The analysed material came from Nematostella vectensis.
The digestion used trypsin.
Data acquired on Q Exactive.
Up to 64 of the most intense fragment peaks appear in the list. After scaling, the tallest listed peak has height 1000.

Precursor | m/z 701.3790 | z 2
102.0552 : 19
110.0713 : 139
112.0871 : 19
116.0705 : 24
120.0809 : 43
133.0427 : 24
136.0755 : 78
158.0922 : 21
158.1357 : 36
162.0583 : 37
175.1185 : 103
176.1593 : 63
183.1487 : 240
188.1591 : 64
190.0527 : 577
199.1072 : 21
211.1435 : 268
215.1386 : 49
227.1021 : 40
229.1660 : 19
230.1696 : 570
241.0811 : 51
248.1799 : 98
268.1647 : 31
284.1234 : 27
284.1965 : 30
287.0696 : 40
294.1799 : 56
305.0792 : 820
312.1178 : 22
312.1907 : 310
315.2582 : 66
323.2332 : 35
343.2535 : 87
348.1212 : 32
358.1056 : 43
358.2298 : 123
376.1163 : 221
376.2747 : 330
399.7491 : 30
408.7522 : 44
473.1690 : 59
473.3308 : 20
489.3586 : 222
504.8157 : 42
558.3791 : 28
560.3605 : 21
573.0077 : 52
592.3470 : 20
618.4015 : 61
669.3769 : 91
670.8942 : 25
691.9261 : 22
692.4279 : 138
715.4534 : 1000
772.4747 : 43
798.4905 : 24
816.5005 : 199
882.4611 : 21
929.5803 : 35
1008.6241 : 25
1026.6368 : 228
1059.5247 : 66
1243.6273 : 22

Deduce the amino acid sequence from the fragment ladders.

The precursor, m/z 701.3790 with charge state 2+, has neutral mass 1400.743 Da.

y ladder as read from the C-terminus, with water plus a proton (19.018) as the base:
y1 376.2747: +357.2569 = K(+229.16)
y2 489.3586: +113.0839 = L/I
y3 618.4015: +129.0429 = E
y4 715.4534: +97.0519 = P
y5 816.5005: +101.0471 = T
y6 929.5803: +113.0798 = L/I
y7 1026.6368: +97.0565 = P
Gap from the last y ion to MH+: 375.11 = an unassigned stretch

b ladder (N-terminus first), start = proton (1.007):
b1 190.0527: +189.0454 = M(+15.99) with the terminal +42.01
b2 305.0792: +115.0265 = D
b3 376.1163: +71.0371 = A
b4 473.1690: +97.0527 = P

Match = (ac)-M(ox)DAPLTPELK(tmt), mass (calc.) = 1400.742 Da. Caveat: nothing in these steps tells L from I.

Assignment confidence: confident
What each peak is: y4 715.4534, b2 305.0792, b1 190.0527, cleaved tag 230.1696, y1 376.2747, internal PLT 312.1907, internal PL 211.1435, internal PL-CO 183.1487, y7 1026.6368, y2 489.3586, b3 376.1163, y5 816.5005, precursor-CH4SO 2+ 669.3769, y3 618.4015, b4 473.1690, internal PLT-H2O 294.1799, b2-CH4SO 241.0811, internal LT 215.1386, y5 2+ 408.7522, b3-H2O 358.1056, y7-H2O 2+ 504.8157, internal PE 227.1021, b2-H2O 287.0696, a1 162.0583, y6 929.5803, a3 348.1212, y5-H2O 2+ 399.7491, internal DAP 284.1234, y7-H2O 1008.6241, y5-H2O 798.4905, b3-CH4SO 312.1178, internal TP 199.1072, imm E 102.0552